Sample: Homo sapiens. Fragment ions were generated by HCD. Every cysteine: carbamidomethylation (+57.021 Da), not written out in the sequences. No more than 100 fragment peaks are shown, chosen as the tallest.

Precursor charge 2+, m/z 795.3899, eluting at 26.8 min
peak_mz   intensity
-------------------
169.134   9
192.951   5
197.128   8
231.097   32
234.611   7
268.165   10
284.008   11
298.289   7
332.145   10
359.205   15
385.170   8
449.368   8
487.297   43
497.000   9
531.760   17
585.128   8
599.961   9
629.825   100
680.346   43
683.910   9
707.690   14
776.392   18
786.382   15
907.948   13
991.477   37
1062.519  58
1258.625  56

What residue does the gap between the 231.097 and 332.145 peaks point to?
Here the gap is 101.048, a match for threonine (T) with its residue mass of 101.048.

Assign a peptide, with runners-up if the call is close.
TETPVASQSSDKPSR, near certain, 99%

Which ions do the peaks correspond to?
169.134 PV-CO internal | 197.128 PV internal | 231.097 b2 | 268.165 PVA internal | 332.145 b3 | 359.205 y3 | 487.297 y4 | 531.760 y10 2+ | 629.825 y12 2+ | 680.346 y13 2+ | 776.392 y7 | 786.382 precursor-H2O 2+ | 991.477 y9 | 1062.519 y10 | 1258.625 y12

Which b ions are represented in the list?
b2 and b3.

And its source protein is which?
Cell division cycle-associated protein 3 (CDCA3, Q99618), residues 159 to 173.